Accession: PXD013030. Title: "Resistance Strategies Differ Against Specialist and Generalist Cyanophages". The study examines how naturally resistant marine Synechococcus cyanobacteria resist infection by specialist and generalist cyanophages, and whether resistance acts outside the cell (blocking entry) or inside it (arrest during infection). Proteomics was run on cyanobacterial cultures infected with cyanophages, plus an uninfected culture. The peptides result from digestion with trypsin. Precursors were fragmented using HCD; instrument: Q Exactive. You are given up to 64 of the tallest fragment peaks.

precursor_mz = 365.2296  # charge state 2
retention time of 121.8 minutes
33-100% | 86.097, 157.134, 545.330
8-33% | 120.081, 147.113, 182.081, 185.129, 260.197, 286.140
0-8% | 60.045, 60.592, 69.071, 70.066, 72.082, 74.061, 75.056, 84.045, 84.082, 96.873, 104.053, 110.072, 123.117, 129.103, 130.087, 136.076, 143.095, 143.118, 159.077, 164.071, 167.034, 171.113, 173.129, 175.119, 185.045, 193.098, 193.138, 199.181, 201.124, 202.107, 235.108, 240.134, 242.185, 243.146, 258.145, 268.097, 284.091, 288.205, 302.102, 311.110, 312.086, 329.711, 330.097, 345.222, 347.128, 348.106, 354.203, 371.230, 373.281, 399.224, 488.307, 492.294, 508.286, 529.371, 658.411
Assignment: AIGDLLK
Est. probability: 95%
Modified residues: none; Formula: C33H60N8O10; Backbone bonds with an ion: 6 of 6; Measured neutral mass: 728.445 Da; Residues the ladder does not order: none
Identified fragments:
147.11 y1
260.20 y2
373.28 y3
488.31 y4
545.33 y5
658.41 y6
329.71 y6(2+)
185.13 b2
129.10 y1-H2O
130.09 y1-NH3
242.19 y2-H2O
157.13 a2
143.12 int. IG-CO
171.11 int. IG
286.14 int. IGD
399.22 int. IGDL
84.08 immonium K-NH3
86.10 immonium L/I